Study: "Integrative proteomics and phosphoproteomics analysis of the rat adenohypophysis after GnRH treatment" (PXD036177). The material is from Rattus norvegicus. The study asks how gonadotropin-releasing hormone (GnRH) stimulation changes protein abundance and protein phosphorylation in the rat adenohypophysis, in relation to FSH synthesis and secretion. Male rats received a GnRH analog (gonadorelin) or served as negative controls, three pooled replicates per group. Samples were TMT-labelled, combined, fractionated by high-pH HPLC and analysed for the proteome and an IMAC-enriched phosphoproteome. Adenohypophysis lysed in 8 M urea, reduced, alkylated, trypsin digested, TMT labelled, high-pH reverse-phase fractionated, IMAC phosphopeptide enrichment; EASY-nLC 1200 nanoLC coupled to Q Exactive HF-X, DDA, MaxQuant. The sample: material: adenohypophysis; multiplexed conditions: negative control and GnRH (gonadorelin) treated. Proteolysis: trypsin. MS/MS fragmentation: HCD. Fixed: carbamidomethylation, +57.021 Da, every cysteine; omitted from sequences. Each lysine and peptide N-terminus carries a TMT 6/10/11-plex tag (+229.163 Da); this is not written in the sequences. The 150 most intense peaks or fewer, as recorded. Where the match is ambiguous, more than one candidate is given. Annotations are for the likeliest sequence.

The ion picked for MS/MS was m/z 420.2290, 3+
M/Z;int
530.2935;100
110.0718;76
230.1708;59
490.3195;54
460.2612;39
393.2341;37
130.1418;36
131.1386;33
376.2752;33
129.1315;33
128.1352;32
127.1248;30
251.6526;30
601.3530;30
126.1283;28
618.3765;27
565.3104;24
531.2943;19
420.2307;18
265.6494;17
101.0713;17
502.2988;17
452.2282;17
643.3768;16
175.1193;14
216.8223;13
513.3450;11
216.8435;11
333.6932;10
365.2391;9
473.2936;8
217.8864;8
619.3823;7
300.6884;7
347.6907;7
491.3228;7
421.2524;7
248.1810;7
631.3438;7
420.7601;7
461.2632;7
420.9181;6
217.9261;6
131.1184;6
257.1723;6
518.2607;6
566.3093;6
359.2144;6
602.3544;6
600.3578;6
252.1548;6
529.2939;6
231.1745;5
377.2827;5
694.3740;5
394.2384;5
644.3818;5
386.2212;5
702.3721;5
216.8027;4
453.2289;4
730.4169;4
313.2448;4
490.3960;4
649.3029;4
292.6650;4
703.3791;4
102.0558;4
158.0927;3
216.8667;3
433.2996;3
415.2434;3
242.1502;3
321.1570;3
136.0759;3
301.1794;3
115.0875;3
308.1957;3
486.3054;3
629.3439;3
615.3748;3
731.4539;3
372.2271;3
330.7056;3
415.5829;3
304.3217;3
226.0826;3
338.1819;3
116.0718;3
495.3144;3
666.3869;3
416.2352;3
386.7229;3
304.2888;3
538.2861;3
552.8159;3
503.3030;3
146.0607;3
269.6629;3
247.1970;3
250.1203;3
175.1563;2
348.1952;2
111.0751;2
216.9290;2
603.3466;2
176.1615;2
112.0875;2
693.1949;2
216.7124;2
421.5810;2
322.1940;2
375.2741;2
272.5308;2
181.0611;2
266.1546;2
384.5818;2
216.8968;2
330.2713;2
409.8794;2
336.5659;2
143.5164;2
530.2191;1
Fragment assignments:
175.1193 → y1
338.1819 → y2
452.2282 → y3
565.3104 → y4
702.3721 → y5
359.2144 → b1
460.2612 → b2
694.3740 → b4
347.6907 → b4 2+
158.0927 → y1-NH3
321.1570 → y2-NH3
420.2307 → precursor 3+
102.0558 → Imm-E
110.0718 → Imm-H
112.0875 → Imm-R-NH3
136.0759 → Imm-Y
230.1708 → cleaved tag
126.1283 → reporter ion
127.1248 → reporter ion
128.1352 → reporter ion
129.1315 → reporter ion
130.1418 → reporter ion
131.1386 → reporter ion
111.0751 → Imm-H 13C
231.1745 → cleaved tag 13C
348.1952 → b4 2+ 13C
453.2289 → y3 13C
461.2632 → b2 13C
566.3093 → y4 13C
703.3791 → y5 13C
Peptide matches:
* ETPHINYR 99%
Elemental formula: C53[13C]4H88N15[15N]O16; Calculated mass: 1257.6669 Da; Share of listed intensity explained: 41%; Bond coverage: 7 of 7; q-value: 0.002; Taxon: Rattus norvegicus; Residues the ladder does not order: none